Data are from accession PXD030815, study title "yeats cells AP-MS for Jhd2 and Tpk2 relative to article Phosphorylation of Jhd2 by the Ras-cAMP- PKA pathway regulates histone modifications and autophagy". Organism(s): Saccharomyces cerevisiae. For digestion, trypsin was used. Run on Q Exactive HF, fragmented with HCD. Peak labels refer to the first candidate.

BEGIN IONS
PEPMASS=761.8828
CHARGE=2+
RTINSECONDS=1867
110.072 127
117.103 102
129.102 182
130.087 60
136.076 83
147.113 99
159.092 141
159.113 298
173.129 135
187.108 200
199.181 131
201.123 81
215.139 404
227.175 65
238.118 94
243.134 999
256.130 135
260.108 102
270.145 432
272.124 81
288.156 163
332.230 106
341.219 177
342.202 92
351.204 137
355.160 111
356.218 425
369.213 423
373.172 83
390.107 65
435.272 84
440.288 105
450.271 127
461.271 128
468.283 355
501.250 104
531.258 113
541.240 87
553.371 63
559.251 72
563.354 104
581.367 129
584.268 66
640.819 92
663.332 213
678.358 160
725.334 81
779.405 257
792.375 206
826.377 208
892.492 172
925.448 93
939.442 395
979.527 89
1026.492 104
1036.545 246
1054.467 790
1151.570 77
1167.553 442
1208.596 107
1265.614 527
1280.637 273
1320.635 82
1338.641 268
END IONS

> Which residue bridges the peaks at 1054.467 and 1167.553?
The gap comes to 113.086. The residue that fits is leucine or isoleucine (L/I), residue mass 113.084.

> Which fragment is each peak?
243.134  b2
1054.467  y9
1167.553  y10
356.218  b3
215.139  a2
939.442  y8
1280.637  y11
663.332  y6
792.375  y7
129.102  y1-H2O
461.271  y4
332.230  y3
147.113  y1
640.819  y11 2+
342.202  int. LLD
130.087  y1-NH3

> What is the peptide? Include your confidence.
#1 LELLDFESDEGKK	99%

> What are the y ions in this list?
y1, y3, y4, y6, y7, y8, y9, y10 and y11.

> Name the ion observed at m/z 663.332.
m/z 663.332 corresponds to y6, i.e. the last 6 residues (SDEGKK), charge 1+.

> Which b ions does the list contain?
b2 and b3.

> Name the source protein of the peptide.
Threonine--tRNA ligase, cytoplasmic (THS1, P04801), residues 135 to 147.